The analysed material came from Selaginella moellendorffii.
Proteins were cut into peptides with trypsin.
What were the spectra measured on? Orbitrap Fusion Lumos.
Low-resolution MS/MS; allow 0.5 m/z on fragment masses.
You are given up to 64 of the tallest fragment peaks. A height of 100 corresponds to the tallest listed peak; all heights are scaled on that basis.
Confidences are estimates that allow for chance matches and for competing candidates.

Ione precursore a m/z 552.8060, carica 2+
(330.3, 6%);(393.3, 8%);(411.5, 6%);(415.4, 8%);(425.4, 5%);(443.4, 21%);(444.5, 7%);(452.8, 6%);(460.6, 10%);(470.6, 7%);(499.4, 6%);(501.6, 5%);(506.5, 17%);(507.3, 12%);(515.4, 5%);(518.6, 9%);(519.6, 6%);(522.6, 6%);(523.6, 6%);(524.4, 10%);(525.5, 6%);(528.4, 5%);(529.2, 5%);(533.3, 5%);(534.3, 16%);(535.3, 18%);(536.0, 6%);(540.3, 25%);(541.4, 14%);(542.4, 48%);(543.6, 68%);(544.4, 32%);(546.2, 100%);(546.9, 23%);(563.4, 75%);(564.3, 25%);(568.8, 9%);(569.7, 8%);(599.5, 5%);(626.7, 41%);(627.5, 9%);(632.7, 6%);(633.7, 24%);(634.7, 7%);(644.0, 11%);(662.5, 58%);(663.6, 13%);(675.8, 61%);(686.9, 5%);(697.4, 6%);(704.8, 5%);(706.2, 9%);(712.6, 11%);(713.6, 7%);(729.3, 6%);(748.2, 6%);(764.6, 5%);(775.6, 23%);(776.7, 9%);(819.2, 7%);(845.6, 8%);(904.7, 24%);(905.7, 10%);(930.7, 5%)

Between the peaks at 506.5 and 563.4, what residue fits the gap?
The gap comes to 56.9. The residue that fits is glycine (G), residue mass 57.0.

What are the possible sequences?
VTEIVGLW[Dioxidation]R
Certainty: 90%
Not ruled out: -

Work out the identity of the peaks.
393.3 y2+, 506.5 y3+, 563.4 y4+, 662.5 y5+, 775.6 y6+, 904.7 y7+, 330.3 b3+, 443.4 b4+, 542.4 b5+, 599.5 b6+, 712.6 b7+, 930.7 b8+, 425.4 b4-H2O+, 524.4 b5-H2O+, 543.6 p-H2O++, 444.5 b4+ M+1, 564.3 y4+ M+1, 663.6 y5+ M+1, 776.7 y6+ M+1, 905.7 y7+ M+1